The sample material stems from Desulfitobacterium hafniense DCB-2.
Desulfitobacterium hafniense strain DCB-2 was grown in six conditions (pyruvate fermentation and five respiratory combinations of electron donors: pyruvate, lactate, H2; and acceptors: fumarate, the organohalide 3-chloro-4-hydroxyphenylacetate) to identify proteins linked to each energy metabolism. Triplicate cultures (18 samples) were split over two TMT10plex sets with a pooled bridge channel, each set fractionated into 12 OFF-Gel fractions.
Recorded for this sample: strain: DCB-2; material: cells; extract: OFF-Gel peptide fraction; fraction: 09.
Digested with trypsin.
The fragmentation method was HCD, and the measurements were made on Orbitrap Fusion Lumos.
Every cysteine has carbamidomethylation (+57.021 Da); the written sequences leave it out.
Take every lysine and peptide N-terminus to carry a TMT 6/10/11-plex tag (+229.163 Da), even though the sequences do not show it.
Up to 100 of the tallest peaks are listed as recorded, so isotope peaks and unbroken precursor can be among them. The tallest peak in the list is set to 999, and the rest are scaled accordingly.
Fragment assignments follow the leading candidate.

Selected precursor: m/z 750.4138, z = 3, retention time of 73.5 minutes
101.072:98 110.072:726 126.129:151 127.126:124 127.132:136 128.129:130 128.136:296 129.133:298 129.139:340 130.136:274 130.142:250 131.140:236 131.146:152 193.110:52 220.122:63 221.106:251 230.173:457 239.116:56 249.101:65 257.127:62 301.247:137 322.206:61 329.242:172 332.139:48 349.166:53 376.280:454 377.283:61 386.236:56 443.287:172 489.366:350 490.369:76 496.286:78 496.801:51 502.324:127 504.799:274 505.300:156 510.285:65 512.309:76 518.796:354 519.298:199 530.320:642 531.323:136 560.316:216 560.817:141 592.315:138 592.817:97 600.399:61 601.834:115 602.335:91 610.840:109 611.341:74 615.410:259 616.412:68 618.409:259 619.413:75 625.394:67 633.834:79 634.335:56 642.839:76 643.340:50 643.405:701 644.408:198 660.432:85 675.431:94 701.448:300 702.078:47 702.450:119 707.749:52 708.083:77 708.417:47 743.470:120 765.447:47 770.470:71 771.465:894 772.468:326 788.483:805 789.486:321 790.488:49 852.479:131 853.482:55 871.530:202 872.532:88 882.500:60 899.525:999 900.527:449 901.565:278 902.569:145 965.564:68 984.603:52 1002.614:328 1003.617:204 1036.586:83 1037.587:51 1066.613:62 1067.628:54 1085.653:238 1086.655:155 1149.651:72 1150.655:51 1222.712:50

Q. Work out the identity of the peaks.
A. b6 = 899.525, b5 = 771.465, y5-CH4SO = 788.483, immonium H = 110.072, b4 = 643.405, b3 = 530.320, cleaved tag = 230.173, y1 = 376.280, b6 13C = 900.527, b7^2+ = 518.796, y2 = 489.366, reporter = 129.139, y7-CH4SO = 1002.614, b5 13C = 772.468, y5-CH4SO 13C = 789.486, y4-CH4SO = 701.448, reporter = 129.133, reporter = 128.136, y6-CH4SO = 901.565, reporter = 130.136, a4 = 615.410, y3 = 618.409, reporter = 130.142, reporter = 131.140, y7-CH4SO 13C = 1003.617, a6 = 871.530, b7^2+ 13C = 519.298, b4 13C = 644.408, b2 = 443.287, b1 = 329.242, reporter = 131.146, reporter = 126.129, y6-CH4SO 13C = 902.569, b8^2+ = 592.315, a1 = 301.247, reporter = 127.132, b3 13C = 531.323, y5 = 852.479, reporter = 128.129, a3 = 502.324, reporter = 127.126, a5 = 743.470, y4-CH4SO 13C = 702.450, immonium Q = 101.072, b8^2+ 13C = 592.817, a6 13C = 872.532, b7 = 1036.586, b9-H2O^2+ = 633.834, y2 13C = 490.369, b9^2+ = 642.839, b3-H2O = 512.309, y3 13C = 619.413, y8-CH4SO = 1149.651, y6 = 965.564, a4 13C = 616.412, b4-H2O = 625.394, b7-NH3^2+ = 510.285, y7 = 1066.613, internal QQ = 257.127, y1 13C = 377.283, y3-H2O = 600.399, b6-NH3 = 882.500, b9-H2O^2+ 13C = 634.335, y5 13C = 853.482, b7 13C = 1037.587, y8-CH4SO 13C = 1150.655, b9^2+ 13C = 643.340, y5-CH4SO 13C2 = 790.488, y4 = 765.447

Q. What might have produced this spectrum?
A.
1) VNSIQQHM[Oxidation]TLSM[Oxidation]ELK | 99%

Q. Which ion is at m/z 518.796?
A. m/z 518.796: b7^2+, the first 7 residues (VNSIQQH), charge 2+.

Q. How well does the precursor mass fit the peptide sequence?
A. The calculated m/z equals 750.4060; accordingly, the error equals +10.4 ppm.

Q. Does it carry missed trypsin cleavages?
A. No site was missed.